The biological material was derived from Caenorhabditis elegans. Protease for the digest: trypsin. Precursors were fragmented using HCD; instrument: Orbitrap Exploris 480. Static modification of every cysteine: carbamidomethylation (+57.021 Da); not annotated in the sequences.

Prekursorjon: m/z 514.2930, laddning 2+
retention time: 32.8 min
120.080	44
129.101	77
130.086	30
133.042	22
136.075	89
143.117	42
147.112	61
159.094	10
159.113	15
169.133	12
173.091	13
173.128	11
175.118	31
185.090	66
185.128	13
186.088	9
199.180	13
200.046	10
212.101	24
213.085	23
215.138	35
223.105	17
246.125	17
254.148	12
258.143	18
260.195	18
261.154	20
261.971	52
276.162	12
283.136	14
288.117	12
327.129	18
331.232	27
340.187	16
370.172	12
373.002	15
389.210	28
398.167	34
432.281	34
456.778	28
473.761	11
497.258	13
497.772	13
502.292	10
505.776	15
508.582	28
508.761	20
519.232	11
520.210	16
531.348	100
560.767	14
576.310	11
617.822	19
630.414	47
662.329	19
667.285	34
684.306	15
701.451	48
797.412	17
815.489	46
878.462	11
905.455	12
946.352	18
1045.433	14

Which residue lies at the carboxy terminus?
K, lysine.

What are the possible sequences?
DPNAVVTALK (confidence 99%)

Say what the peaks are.
129.10 -> y1-18, 130.09 -> y1-17, 147.11 -> y1, 185.09 -> a2, 213.09 -> b2, 260.20 -> y2, 283.14 -> internal PNA, 327.13 -> b3, 331.23 -> y3, 370.17 -> a4, 398.17 -> b4, 432.28 -> y4, 456.78 -> y9^2+, 505.78 -> prec-17^2+, 531.35 -> y5, 630.41 -> y6, 701.45 -> y7, 815.49 -> y8

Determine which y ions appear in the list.
y1, y2, y3, y4, y5, y6, y7, y8 and y9.

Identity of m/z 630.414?
m/z 630.414: y6, the last 6 residues (VVTALK), charge 1+.

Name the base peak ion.
Peak at m/z 531.348, assigned y5: the last 5 residues (VTALK), charge 1+.